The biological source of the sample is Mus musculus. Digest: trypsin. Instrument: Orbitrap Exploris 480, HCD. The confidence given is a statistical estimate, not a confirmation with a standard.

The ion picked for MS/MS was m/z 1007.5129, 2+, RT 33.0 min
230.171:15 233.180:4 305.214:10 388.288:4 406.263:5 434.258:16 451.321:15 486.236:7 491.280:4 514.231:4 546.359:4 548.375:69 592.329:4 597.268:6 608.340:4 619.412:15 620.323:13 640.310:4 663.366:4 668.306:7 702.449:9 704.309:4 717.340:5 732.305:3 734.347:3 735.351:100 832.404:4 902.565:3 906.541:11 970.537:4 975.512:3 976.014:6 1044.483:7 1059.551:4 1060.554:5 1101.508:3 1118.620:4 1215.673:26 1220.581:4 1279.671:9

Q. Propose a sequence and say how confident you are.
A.
1) (tmtpro)-EGEDPPDGFM(ox)APK(tmtpro), probability 0.99

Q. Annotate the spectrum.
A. 735.351 [b4]; 548.375 [y2]; 1215.673 [y9-CH4SO]; 434.258 [b1]; 451.321 [y1]; 619.412 [y3]; 620.323 [b3]; 906.541 [y6-CH4SO]; 305.214 [intact tag]; 1279.671 [y9]; 702.449 [y4-CH4SO]; 1044.483 [b7]; 976.014 [precursor-CH4SO++ isotope]; 717.340 [b4-H2O]; 406.263 [a1]; 1118.620 [y8-CH4SO]; 491.280 [b2]; 592.329 [a3]; 970.537 [y6]; 514.231 [int PPDGF]; 832.404 [b5]; 975.512 [precursor-CH4SO++]; 1101.508 [b8]

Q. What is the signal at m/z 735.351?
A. The ion b4 accounts for m/z 735.351: the first 4 residues (EGED), charge 1+.

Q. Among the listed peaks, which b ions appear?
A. b1, b2, b3, b4, b5, b7 and b8.